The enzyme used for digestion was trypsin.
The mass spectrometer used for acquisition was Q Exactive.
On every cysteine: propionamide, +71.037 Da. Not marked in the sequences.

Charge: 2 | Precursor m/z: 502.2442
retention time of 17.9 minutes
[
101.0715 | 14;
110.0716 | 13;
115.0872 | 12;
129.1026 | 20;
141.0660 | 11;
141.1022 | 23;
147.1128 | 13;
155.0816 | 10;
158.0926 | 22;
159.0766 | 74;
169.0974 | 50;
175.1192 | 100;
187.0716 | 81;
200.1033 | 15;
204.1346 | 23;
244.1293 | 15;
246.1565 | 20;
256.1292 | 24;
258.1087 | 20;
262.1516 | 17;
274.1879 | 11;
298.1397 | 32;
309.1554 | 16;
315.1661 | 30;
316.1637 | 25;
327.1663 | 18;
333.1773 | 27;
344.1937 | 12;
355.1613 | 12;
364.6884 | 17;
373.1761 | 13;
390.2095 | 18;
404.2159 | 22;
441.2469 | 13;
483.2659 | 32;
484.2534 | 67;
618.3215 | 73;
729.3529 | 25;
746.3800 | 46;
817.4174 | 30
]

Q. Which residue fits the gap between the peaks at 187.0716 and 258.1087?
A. Between the peaks lies a gap of 71.0371, matching alanine (A), for which the residue mass is 71.0371.

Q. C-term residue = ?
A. R (arginine).

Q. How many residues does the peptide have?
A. Residue count: 9.

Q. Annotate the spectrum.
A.
y1 +R 175.1192
y2 +S 262.1516
y3 +Q 390.2095
y5 +DL 618.3215
y6 +Q 746.3800
y7 +A 817.4174
b2 +DA 187.0716
b3 +A 258.1087
y1-NH3 158.0926
y6-NH3 729.3529
y6-H2O²⁺ 364.6884
a2 159.0766
int(AQ) 200.1033
imm. Q 101.0715

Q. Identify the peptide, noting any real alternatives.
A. DAAQDLQSR
Chance of being right: 99%

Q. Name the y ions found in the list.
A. y1, y2, y3, y5, y6 and y7.

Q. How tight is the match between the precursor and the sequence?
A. Taking 502.2438 as the calculated m/z, the error equals +0.8 ppm.

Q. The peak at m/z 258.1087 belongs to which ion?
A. m/z 258.1087 = b3; the first 3 residues (DAA), charge 1+.

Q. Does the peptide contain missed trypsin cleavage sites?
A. Missed cleavages: none.